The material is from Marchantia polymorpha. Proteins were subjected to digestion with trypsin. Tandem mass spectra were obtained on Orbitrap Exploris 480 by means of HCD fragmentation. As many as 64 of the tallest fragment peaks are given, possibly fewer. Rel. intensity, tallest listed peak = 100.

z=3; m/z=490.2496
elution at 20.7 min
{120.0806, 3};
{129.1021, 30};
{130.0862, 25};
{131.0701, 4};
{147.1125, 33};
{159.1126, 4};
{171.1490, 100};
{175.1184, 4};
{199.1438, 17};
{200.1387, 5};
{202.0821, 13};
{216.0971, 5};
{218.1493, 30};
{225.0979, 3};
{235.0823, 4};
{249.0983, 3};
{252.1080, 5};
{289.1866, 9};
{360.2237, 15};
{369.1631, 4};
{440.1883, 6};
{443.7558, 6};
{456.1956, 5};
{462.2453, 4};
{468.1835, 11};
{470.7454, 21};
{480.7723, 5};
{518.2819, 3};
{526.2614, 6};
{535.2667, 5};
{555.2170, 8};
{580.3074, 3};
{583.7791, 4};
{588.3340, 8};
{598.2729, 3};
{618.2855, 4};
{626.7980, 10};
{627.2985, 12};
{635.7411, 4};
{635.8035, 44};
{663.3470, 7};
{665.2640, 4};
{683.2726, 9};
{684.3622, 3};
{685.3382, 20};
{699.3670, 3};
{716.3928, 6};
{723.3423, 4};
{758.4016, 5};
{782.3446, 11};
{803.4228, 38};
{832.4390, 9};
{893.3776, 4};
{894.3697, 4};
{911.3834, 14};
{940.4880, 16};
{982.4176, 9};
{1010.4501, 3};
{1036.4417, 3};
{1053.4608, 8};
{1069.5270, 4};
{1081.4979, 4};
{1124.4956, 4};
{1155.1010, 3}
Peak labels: y1 +K (147.1125) | y2 +A (218.1493) | y3 +A (289.1866) | y4 +A (360.2237) | y6 +VE (588.3340) | y7 +Q (716.3928) | y8 +S (803.4228) | y9 +H (940.4880) | y9 2+ (470.7454) | y10 +E (1069.5270) | y10 2+ (535.2667) | y12 2+ +SN (635.8035) | y13 2+ +V (685.3382) | b2 +VV (199.1438) | y1-H2O (129.1021) | y1-NH3 (130.0862) | y2-H2O (200.1387) | y7-NH3 (699.3670) | y10-H2O 2+ (526.2614) | y11-NH3 2+ (583.7791) | y12-H2O 2+ (626.7980) | a2 (171.1490) | internal SN (202.0821) | internal SQ (216.0971) | internal HS (225.0979) | internal SNEH (468.1835) | y12-H2O 2+ isotope (627.2985)
First choice: VVSNEHSQVEAAAK
Match probability: 0.99
Molecular formula: C61H101N19O23
Calculated monoisotopic mass: 1467.7318 Da
Error: -3.3 ppm
Bonds covered: 11 of 13
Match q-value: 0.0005
Protein: DEAD-box RNA helicase (AXG93_3310s1060, A0A176W0W1)
Observed mass: 1467.727 Da